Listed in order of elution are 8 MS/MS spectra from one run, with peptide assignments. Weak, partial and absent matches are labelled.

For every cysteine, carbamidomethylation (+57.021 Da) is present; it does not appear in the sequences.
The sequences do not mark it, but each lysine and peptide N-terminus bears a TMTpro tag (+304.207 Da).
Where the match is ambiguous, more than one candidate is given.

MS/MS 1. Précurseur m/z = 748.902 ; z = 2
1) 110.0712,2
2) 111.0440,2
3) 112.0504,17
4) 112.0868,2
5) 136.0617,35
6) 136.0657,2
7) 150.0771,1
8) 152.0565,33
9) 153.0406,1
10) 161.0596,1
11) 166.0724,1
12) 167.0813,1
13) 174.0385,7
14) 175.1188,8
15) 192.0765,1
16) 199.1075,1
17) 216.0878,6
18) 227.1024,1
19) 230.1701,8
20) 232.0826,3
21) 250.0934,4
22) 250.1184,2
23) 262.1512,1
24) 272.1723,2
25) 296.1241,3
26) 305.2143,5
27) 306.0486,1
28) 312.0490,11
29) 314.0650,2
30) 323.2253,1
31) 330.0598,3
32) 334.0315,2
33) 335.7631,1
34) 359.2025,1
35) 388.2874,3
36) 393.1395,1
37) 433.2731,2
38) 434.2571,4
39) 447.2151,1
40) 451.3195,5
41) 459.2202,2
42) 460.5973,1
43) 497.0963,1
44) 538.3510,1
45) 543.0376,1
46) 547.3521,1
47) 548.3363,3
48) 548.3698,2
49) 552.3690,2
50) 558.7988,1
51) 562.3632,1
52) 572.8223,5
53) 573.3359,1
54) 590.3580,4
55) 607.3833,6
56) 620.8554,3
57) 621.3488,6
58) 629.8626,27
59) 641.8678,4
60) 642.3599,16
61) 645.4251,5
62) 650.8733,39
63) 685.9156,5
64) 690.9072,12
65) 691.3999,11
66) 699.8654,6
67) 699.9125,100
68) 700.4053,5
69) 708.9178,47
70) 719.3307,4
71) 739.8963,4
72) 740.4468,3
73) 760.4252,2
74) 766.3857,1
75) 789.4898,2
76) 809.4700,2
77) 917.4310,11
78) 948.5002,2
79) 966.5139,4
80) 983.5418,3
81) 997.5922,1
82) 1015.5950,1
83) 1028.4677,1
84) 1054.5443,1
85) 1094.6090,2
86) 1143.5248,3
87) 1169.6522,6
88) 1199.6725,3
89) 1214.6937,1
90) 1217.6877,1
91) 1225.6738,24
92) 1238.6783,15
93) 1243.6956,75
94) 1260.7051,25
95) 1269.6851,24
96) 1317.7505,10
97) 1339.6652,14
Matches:
- ERS[Phospho]TSTK [0.95]
Peak assignments: immonium R-NH3 at 112.0868 | cleaved tag at 305.2143 | b1 at 434.2571 | y1 at 451.3195 | y2 at 552.3690 | a2 at 562.3632 | b2-NH3 at 573.3359 | b2 at 590.3580 | p-H3PO4 2+ at 699.9125 | p-H2O 2+ at 739.8963 | y4 at 740.4468 | b4-H3PO4 at 760.4252 | y5-H3PO4 at 809.4700 | b6-H3PO4 at 948.5002 | b6-H2O at 1028.4677

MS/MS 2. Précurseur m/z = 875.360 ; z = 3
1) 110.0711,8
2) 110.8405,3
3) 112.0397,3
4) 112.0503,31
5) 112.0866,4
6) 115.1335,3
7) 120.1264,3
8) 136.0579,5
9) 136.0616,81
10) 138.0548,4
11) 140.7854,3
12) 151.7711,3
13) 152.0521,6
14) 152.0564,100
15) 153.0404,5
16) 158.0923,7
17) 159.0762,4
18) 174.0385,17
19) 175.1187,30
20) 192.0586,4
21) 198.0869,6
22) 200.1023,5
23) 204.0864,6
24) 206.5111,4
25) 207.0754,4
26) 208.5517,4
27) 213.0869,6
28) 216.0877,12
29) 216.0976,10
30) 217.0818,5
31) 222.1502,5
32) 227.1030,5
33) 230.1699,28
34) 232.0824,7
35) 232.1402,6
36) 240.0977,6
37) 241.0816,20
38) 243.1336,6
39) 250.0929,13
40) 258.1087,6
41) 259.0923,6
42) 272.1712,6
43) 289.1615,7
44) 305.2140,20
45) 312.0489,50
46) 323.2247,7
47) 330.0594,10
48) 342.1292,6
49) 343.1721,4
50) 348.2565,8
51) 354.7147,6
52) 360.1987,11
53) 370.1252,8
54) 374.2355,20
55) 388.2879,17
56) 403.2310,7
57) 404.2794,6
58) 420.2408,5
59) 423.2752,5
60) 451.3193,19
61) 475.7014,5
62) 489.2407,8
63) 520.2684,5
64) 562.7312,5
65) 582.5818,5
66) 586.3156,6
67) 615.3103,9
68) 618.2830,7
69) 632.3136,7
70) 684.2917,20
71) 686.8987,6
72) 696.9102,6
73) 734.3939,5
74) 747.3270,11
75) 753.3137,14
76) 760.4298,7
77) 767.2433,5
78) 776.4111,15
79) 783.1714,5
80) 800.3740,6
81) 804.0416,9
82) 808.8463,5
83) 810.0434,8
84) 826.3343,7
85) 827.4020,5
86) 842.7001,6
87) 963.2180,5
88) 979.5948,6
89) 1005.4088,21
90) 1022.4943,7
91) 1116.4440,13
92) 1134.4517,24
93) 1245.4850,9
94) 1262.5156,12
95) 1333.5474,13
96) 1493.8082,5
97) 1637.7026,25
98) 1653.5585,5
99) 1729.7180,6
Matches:
- S[Phospho]PDSSQSSMAQEEEEEEQGR [0.99]
Peak assignments: immonium R-NH3 at 112.0866 | y1-NH3 at 158.0923 | y1 at 175.1187 | y2 at 232.1402 | cleaved tag at 305.2140 | y3-NH3 at 343.1721 | y3 at 360.1987 | y4 at 489.2407 | b3-H3PO4 at 586.3156 | y5 at 618.2830 | b3 at 684.2917 | y6 at 747.3270 | b4-H2O at 753.3137 | p-H3PO4 3+ at 842.7001 | y8 at 1005.4088 | y9-H2O at 1116.4440 | y9 at 1134.4517 | y10-NH3 at 1245.4850 | y10 at 1262.5156 | y11 at 1333.5474

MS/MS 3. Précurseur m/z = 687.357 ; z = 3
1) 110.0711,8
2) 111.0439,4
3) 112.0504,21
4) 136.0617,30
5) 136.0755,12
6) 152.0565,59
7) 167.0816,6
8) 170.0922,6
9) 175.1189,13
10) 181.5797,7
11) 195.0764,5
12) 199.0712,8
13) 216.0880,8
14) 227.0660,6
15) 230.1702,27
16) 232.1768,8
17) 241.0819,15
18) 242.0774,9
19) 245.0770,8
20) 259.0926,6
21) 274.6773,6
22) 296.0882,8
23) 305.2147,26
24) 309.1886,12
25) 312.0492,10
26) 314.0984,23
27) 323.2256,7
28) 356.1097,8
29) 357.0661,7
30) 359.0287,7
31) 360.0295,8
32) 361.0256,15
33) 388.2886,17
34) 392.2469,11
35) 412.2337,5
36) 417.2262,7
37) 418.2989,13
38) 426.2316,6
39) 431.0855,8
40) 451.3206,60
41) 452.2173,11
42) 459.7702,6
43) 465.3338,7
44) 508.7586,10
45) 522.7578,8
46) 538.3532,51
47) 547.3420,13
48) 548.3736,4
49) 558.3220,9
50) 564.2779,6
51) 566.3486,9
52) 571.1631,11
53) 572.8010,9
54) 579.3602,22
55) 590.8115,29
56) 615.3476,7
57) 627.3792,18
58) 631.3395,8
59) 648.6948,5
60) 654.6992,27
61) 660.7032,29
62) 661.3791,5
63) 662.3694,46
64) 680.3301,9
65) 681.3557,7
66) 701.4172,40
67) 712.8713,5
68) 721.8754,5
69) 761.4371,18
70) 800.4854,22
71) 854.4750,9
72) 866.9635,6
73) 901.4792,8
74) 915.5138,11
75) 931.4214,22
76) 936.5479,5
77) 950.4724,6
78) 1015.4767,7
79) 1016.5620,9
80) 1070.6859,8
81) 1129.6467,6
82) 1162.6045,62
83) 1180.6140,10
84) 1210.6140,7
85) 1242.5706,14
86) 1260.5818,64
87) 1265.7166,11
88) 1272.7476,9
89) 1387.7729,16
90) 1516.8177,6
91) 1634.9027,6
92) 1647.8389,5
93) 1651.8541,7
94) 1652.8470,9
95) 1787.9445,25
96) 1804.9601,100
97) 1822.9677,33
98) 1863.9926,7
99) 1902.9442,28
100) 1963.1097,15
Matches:
- SRS[Phospho]SELTDVYSK [0.95]
Peak assignments: immonium Y at 136.0755 | b2 2+ at 274.6773 | cleaved tag at 305.2147 | b3-H3PO4 2+ at 309.1886 | b1 at 392.2469 | b5-H3PO4 2+ at 417.2262 | y1 at 451.3206 | b6 2+ at 522.7578 | y2 at 538.3532 | b7-H2O 2+ at 564.2779 | b9-H3PO4 2+ at 631.3395 | p-H3PO4 3+ at 654.6992 | b9 2+ at 680.3301 | p-H2O 3+ at 681.3557 | y3 at 701.4172 | b10-H3PO4 2+ at 712.8713 | y4 at 800.4854 | y5 at 915.5138 | b5 at 931.4214 | y6 at 1016.5620 | y7 at 1129.6467 | b8-H3PO4 at 1162.6045 | b8-H2O at 1242.5706 | b8 at 1260.5818

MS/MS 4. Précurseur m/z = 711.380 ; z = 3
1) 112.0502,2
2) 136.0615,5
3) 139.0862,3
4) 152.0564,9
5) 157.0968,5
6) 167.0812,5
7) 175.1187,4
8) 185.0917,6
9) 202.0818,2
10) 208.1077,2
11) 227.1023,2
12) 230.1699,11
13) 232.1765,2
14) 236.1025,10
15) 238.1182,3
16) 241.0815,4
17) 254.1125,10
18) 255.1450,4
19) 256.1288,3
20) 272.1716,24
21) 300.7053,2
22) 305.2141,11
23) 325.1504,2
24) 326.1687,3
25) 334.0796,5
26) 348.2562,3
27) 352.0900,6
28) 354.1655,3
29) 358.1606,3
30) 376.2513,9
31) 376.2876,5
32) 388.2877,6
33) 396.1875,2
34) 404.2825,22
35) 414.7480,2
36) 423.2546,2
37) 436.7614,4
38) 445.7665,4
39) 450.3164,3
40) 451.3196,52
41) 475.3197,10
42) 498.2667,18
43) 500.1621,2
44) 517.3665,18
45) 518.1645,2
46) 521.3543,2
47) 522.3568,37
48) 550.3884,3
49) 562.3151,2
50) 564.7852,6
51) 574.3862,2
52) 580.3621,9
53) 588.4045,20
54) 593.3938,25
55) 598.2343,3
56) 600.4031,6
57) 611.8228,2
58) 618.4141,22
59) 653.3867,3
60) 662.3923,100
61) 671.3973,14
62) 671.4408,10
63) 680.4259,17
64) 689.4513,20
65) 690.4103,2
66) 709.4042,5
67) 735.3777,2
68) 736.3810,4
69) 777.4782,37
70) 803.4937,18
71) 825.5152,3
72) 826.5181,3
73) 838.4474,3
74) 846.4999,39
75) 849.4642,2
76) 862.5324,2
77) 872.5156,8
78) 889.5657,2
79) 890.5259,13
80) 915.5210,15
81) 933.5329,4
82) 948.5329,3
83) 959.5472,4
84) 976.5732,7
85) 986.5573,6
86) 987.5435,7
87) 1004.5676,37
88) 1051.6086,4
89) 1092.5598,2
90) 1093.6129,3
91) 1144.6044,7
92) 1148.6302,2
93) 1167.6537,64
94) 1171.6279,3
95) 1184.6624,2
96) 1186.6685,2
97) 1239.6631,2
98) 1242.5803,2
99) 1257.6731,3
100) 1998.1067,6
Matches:
- VLTANSNPSS[Phospho]PSAAK [0.90]
- VLTANSNPS[Phospho]SPSAAK [0.05]
The fragments leave the site open.
Peak assignments, taking the likeliest candidate: PS-CO internal at 157.0968 | PS-H2O internal at 167.0812 | PS internal at 185.0917 | NS internal at 202.0818 | PSA-H2O internal at 238.1182 | PSA internal at 256.1288 | cleaved tag at 305.2141 | PSS[Phospho]-H2O internal at 334.0796 | PSS[Phospho] internal at 352.0900 | a1 at 376.2876 | b1 at 404.2825 | y1 at 451.3196 | b2 at 517.3665 | y2 at 522.3568 | y8 2+ at 564.7852 | y3 at 593.3938 | b3-H2O at 600.4031 | b3 at 618.4141 | b4-H2O at 671.4408 | y4 at 680.4259 | b4 at 689.4513 | y5 at 777.4782 | b5 at 803.4937 | y6-H3PO4 at 846.4999 | a6 at 862.5324 | b6-H2O at 872.5156 | b6 at 890.5259 | y7-H3PO4 at 933.5329 | a7 at 976.5732 | b7-H2O at 986.5573 | b7-NH3 at 987.5435 | b7 at 1004.5676 | b9-NH3 at 1171.6279 | b10-H3PO4 at 1257.6731

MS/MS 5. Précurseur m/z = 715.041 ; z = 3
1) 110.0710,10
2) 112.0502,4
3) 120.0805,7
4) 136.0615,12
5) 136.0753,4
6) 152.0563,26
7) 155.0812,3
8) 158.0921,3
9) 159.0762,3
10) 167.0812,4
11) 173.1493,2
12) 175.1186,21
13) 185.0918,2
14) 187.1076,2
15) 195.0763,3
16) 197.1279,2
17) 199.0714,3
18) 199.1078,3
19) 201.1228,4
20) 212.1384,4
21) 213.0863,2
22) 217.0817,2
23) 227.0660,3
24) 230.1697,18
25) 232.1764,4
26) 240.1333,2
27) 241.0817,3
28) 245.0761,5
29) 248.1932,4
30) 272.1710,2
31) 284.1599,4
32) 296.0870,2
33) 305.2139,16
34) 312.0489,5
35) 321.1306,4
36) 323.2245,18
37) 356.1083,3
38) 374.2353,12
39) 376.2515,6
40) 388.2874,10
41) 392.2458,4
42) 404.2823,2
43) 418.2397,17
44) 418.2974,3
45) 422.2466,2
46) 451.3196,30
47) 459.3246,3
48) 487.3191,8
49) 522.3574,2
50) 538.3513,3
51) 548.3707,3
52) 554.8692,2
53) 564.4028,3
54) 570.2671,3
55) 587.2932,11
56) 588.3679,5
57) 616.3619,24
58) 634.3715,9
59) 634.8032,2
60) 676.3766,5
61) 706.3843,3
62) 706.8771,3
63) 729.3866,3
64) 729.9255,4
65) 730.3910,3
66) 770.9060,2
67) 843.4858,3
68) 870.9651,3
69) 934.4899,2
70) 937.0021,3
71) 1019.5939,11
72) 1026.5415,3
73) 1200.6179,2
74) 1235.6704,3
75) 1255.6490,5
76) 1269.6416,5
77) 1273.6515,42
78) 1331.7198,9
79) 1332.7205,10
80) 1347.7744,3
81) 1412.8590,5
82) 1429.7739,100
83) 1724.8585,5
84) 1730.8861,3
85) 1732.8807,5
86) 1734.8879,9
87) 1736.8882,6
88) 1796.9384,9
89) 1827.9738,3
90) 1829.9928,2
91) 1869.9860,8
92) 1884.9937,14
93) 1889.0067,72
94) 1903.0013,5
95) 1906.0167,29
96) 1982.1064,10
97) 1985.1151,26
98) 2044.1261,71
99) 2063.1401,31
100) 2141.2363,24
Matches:
- S[Phospho]LEPPSEKPWER [0.95]
Peak assignments: y1-NH3 at 158.0921 | y1 at 175.1186 | cleaved tag at 305.2139 | b2-H3PO4 at 487.3191 | y4-NH3 at 570.2671 | y4 at 587.2932 | b3-H3PO4 at 616.3619 | y9-H2O 2+ at 706.3843 | y9-NH3 2+ at 706.8771 | b8-H3PO4 2+ at 729.9255 | y10-H2O 2+ at 770.9060 | PPSEK internal at 843.4858 | y5 at 1019.5939 | b7-H3PO4 at 1026.5415 | y7 at 1235.6704 | y8 at 1332.7205 | y9 at 1429.7739

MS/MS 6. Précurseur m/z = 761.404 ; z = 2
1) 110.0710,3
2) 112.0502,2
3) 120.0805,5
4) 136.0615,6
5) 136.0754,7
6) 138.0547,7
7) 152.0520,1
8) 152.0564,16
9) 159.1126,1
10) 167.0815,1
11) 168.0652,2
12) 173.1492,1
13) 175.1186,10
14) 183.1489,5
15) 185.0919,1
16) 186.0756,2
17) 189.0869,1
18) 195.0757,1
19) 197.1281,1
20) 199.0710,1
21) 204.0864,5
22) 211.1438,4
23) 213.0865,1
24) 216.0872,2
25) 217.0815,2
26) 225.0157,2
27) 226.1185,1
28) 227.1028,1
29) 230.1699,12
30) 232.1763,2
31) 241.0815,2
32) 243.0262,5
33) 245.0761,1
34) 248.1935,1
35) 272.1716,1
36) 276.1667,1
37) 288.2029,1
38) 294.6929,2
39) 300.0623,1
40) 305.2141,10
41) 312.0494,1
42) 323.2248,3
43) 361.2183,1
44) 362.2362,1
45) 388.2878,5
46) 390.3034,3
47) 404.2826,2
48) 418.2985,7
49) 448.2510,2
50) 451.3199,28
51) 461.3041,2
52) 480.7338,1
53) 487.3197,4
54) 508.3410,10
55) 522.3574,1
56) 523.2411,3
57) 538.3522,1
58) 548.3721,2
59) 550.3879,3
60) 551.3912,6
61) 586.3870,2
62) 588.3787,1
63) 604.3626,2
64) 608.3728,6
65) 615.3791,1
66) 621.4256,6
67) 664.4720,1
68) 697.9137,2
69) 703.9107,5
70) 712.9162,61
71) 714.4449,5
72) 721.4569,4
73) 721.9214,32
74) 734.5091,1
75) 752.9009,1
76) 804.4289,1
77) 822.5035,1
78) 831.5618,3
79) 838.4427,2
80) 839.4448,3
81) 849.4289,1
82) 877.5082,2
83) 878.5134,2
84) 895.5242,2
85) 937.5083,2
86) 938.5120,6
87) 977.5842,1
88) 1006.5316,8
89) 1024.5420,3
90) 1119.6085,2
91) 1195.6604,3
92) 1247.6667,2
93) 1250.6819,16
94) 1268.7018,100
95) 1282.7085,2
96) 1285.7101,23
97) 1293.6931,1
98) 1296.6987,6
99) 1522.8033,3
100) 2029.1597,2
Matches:
- LS[Phospho]VGAYVSSVR [0.90]
Peak assignments: immonium Y at 136.0754 | y1 at 175.1186 | cleaved tag at 305.2141 | y3 at 361.2183 | a1 at 390.3034 | b1 at 418.2985 | y4 at 448.2510 | b2-H3PO4 at 487.3197 | b3-H3PO4 at 586.3870 | b5-H3PO4 at 714.4449 | y8 at 838.4427 | b6-H3PO4 at 877.5082 | b6-H3PO4 isotope at 878.5134 | y9 at 937.5083 | y10-H3PO4 at 1006.5316

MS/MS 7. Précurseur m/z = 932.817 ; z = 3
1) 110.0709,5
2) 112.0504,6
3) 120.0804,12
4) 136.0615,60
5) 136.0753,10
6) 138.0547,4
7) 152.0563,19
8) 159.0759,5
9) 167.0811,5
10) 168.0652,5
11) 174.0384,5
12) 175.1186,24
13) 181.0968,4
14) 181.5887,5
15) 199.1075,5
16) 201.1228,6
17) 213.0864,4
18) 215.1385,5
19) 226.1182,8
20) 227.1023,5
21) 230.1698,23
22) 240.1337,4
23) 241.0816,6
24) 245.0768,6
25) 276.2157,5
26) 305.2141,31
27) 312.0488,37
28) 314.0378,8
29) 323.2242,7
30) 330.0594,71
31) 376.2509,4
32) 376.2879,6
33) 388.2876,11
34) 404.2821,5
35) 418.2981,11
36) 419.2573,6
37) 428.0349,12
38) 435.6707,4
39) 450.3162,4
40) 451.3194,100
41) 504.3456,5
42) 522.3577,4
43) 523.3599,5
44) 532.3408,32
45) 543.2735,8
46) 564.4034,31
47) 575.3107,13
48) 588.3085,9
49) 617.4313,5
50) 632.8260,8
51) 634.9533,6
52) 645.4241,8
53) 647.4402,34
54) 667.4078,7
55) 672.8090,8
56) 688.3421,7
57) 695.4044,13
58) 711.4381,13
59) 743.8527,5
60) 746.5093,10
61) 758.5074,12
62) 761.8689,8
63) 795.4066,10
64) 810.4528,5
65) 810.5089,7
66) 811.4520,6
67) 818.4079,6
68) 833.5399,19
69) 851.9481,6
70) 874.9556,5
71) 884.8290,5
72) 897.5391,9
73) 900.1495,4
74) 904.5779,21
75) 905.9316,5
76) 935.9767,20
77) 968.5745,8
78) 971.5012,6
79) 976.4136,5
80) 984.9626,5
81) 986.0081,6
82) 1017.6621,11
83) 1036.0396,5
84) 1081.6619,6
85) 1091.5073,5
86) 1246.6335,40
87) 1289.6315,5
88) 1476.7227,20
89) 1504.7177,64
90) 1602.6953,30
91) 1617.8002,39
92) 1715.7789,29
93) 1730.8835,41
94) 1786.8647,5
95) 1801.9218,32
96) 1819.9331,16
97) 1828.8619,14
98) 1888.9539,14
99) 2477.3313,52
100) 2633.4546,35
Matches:
- SNS[Phospho]GRELTDEEILASVM[Oxidation]IK [0.60]
- SNSGRELT[Phospho]DEEILASVM[Oxidation]IK [0.25]
- S[Phospho]NSGRELTDEEILASVM[Oxidation]IK [0.15]
The fragments leave the site open.
Peak assignments, taking the likeliest candidate: cleaved tag at 305.2141 | y1 at 451.3194 | y2 at 564.4034 | b3-H3PO4 at 575.3107 | y3-CH4SO at 647.4402 | b9 2+ at 672.8090 | b10-H3PO4 2+ at 688.3421 | y3 at 711.4381 | y4-CH4SO at 746.5093 | y4 at 810.5089 | y5-CH4SO at 833.5399 | y5 at 897.5391 | p-H3PO4 3+ at 900.1495 | y6-CH4SO at 904.5779 | b13-H2O 2+ at 905.9316 | y6 at 968.5745 | b15-H2O 2+ at 984.9626 | y7-CH4SO at 1017.6621 | y7 at 1081.6619 | b9-H3PO4 at 1246.6335 | b11-H3PO4 at 1504.7177 | b11 at 1602.6953 | b12-H3PO4 at 1617.8002 | b12 at 1715.7789 | b13-H3PO4 at 1730.8835 | b14-H3PO4 at 1801.9218 | b13 at 1828.8619 | b15-H3PO4 at 1888.9539

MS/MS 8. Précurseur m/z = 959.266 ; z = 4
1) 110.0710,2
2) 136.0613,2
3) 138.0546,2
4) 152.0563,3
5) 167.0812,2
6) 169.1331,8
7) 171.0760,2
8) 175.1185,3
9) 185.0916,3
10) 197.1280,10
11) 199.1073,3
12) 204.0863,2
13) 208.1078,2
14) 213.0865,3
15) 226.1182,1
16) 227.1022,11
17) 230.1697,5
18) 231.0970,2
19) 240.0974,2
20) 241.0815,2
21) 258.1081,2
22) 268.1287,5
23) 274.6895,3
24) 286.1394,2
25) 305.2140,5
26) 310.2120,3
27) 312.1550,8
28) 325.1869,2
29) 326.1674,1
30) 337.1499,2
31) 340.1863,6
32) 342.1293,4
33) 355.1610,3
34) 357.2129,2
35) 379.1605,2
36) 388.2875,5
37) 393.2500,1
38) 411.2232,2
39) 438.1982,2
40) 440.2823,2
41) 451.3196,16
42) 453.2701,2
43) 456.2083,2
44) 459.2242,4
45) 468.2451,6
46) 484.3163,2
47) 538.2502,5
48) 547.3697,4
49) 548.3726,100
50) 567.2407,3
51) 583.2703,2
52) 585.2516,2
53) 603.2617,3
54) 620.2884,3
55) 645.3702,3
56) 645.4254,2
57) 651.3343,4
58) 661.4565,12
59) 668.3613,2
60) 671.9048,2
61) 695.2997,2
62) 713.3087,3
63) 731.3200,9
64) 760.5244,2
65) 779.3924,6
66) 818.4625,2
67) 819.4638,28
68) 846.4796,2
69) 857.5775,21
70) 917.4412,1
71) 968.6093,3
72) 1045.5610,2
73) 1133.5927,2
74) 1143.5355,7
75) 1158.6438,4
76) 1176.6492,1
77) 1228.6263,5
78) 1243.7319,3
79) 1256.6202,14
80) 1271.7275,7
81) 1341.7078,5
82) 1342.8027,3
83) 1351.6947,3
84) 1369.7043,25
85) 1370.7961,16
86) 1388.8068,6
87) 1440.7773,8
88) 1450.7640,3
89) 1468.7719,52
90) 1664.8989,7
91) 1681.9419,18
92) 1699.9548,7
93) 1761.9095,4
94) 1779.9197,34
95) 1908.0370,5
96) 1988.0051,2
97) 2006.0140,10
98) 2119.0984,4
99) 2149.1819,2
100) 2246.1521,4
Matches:
- SSTRT[Phospho]PELIVPVDPELQPSTSTEQPVIPK [0.50]
- SS[Phospho]TRTPELIVPVDPELQPSTSTEQPVIPK [0.35]
- SST[Phospho]RTPELIVPVDPELQPSTSTEQPVIPK [0.15]
The fragments leave the site open.
Peak assignments, taking the likeliest candidate: PS-H2O internal at 167.0812 | VP-CO internal at 169.1331 | PS internal at 185.0916 | VP internal at 197.1280 | PE-CO internal at 199.1073 | DP internal at 213.0865 | QP internal at 226.1182 | PE internal at 227.1022 | TE internal at 231.0970 | EQ-H2O internal at 240.0974 | EQ internal at 258.1081 | PST-H2O internal at 268.1287 | y2 2+ at 274.6895 | PST internal at 286.1394 | cleaved tag at 305.2140 | IVP internal at 310.2120 | PVD internal at 312.1550 | QPV internal at 325.1869 | EQP-H2O internal at 337.1499 | PEL internal at 340.1863 | DPE internal at 342.1293 | EQP internal at 355.1610 | VPVD internal at 411.2232 | y1 at 451.3196 | PELI internal at 453.2701 | TEQP internal at 456.2083 | b5 2+ at 459.2242 | PELQ internal at 468.2451 | PVDPE internal at 538.2502 | y2 at 548.3726 | PSTSTE internal at 603.2617 | PVDPEL internal at 651.3343 | y3 at 661.4565 | y4 at 760.5244 | b5-H3PO4 at 819.4638 | y5 at 857.5775 | b5 at 917.4412 | y6-NH3 at 968.6093 | b7-H3PO4 at 1045.5610 | b7 at 1143.5355 | b8-H3PO4 at 1158.6438 | a8 at 1228.6263 | b8 at 1256.6202 | b9-H3PO4 at 1271.7275 | a9 at 1341.7078 | b9-H2O at 1351.6947 | b9 at 1369.7043 | b10-H3PO4 at 1370.7961 | a10 at 1440.7773 | b10-H2O at 1450.7640 | b10 at 1468.7719 | b12 at 1664.8989 | b13-H3PO4 at 1681.9419 | b13-H2O at 1761.9095 | b13 at 1779.9197 | b15-H3PO4 at 1908.0370 | b15-H2O at 1988.0051 | b15 at 2006.0140 | b16 at 2119.0984 | b17-H3PO4 at 2149.1819

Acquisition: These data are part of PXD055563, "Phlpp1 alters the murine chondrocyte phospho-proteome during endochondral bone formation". Origin (species): Mus musculus. The sample: material: chondrocytes; extract: phosphopeptide enriched (Fe-NTA); fraction: 06. Digestion was done with trypsin. Instrument of acquisition: Orbitrap Fusion Lumos.